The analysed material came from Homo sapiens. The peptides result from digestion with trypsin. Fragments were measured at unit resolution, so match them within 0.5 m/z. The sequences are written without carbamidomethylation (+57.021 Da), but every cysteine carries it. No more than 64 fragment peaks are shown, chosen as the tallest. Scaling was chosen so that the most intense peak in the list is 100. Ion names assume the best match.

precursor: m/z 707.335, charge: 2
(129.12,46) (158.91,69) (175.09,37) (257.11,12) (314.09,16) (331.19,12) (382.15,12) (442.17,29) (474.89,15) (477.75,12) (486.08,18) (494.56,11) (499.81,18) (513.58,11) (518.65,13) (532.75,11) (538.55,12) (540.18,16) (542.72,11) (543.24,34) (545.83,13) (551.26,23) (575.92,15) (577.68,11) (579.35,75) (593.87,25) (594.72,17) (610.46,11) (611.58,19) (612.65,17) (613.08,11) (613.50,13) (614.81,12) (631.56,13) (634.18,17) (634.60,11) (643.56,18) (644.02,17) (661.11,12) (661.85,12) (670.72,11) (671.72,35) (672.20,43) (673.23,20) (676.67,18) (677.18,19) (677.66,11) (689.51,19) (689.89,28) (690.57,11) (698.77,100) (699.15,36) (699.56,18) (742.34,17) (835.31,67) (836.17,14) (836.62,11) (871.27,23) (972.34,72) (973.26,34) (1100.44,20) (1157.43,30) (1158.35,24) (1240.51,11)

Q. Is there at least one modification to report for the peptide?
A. No modifications to list.

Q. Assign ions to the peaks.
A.
| m/z | ion |
|---|---|
| 129.12 | b(2) |
| 175.09 | y(1) |
| 257.11 | b(3) |
| 314.09 | b(4) |
| 382.15 | y(3)-NH3 |
| 442.17 | b(5) |
| 486.08 | y(4) |
| 543.24 | y(5) |
| 579.35 | y(10)^2 or b(6) |
| 671.72 | y(12)^2 |
| 672.20 | y(6) |
| 673.23 | y(6) M+1 |
| 699.15 | precursor-NH3^2 |
| 742.34 | b(7) |
| 835.31 | y(7) |
| 836.17 | y(7) M+1 |
| 871.27 | b(8) |
| 972.34 | y(8) |
| 973.26 | y(8) M+1 |
| 1100.44 | y(9) |
| 1157.43 | y(10) |
| 1158.35 | y(10) M+1 |

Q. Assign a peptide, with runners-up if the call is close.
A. AGKGQHYEGSSHR
Posterior probability: 0.99

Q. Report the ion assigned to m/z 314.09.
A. m/z 314.09 is identified as b(4), representing the first 4 residues (AGKG), charge 1+.

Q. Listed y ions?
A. y1, y4, y5, y6, y7, y8, y9, y10 and y12.

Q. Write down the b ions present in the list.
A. b2, b3, b4, b5, b7 and b8.